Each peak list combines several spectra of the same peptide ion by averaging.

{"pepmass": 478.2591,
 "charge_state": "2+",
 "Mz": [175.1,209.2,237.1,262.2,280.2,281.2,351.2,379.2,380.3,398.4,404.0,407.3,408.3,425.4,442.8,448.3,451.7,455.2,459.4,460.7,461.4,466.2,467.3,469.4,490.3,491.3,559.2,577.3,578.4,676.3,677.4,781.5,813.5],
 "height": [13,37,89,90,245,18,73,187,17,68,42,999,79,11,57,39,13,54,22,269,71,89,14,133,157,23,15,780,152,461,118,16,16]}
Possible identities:
1. AAHVSPAFR	0.99
Elemental formula: C43H66N14O11
Theoretical neutral mass: 954.5035 Da
Bond coverage: 6 of 8
Ions assigned: y7^2 (407.3); y5 (577.3); y6 (676.3); b3 (280.2); b4 (379.2); y4 (490.3); y5 iso1 (578.4); precursor-H2O^2 (469.4); y6 iso1 (677.4); b3-H2O (262.2); b5 (466.2); a4 (351.2); y7-H2O^2 (398.4); y8^2 (442.8); b5-H2O (448.3); y4 iso1 (491.3); b4 iso1 (380.3); b5 iso1 (467.3); y1 (175.1)

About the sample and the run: Sample species: Schizosaccharomyces pombe. The fragments were produced by CID. MS2 resolution: low (0.5 m/z tolerance).